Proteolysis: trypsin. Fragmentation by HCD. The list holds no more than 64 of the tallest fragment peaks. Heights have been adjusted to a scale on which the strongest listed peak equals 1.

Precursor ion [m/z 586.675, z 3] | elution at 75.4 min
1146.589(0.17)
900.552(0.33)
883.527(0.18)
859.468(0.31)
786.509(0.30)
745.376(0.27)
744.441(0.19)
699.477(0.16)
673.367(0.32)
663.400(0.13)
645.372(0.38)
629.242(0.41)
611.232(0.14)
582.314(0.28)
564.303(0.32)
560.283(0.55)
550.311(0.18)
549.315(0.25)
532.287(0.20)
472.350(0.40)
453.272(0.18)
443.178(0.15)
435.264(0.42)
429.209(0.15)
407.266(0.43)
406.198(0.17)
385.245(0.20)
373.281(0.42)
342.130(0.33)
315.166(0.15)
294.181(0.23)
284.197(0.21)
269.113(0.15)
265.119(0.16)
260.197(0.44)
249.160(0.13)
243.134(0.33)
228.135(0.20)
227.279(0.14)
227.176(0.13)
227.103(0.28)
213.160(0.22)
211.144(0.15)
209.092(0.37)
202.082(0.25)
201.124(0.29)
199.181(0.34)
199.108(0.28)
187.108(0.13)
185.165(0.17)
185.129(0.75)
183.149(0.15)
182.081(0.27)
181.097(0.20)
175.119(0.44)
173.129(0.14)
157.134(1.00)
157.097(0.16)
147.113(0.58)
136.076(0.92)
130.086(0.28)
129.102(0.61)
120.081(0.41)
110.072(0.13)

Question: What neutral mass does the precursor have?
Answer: The value is 1757.003 Da, the product of (m/z − 1.00728) and 3.

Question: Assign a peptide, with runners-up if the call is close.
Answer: EPIIEYLNSNIVLLK, 99%

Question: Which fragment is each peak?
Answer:
ion	m/z
y1-H2O	129.102
y1-NH3	130.086
imm. Y	136.076
y1	147.113
a2	199.108
b2-H2O	209.092
b2	227.103
y2	260.197
int. LNS	315.166
y3	373.281
y7-NH3 2+	385.245
int. IEY	406.198
int. LNSN	429.209
b4-H2O	435.264
b4	453.272
y4	472.350
b5-H2O	564.303
b5	582.314
y6	699.477
b6	745.376
y7	786.509
y8-NH3	883.527
y8	900.552

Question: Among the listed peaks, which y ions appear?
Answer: y1, y2, y3, y4, y6, y7 and y8.

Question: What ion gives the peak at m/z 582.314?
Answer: mz=582.314; ion=b5; description=the first 5 residues (EPIIE), charge 1+

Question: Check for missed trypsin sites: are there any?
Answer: None present.

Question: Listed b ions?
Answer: b2, b4, b5 and b6.